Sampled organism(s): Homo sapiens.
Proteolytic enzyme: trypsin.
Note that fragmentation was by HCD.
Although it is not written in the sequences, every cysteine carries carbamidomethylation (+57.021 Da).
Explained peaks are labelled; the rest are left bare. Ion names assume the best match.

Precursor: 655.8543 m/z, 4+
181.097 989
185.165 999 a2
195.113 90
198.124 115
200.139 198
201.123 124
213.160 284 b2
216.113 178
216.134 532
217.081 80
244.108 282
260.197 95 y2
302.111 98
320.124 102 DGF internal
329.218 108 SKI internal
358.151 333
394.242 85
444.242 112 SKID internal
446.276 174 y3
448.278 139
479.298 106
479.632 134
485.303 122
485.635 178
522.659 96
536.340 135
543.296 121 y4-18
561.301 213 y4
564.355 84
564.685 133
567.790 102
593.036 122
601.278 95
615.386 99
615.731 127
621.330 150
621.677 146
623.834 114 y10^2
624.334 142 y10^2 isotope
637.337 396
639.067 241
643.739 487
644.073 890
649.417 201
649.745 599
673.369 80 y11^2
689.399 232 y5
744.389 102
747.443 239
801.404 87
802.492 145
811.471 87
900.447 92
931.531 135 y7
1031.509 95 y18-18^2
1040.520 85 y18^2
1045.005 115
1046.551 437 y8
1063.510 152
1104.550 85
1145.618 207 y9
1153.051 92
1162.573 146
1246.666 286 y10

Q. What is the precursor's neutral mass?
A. 2619.388 Da, calculated as (m/z − 1.00728) × 4.

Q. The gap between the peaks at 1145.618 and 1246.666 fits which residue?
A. The interval measures 101.048 and matches threonine (T), residue mass 101.048.

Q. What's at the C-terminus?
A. The residue is lysine (K).

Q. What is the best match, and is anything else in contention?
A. IVSKIDGDKDGFVTVDELKDWIK (99%)

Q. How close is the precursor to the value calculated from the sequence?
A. Theoretical m/z = 655.8522, thus error = +3.2 ppm.

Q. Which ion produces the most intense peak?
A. The peak at m/z 185.165 is a2: the first 2 residues (IV), charge 1+, minus CO.

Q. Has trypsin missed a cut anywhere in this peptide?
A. 3, located after K4, K9 and K19.

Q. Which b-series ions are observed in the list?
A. b2.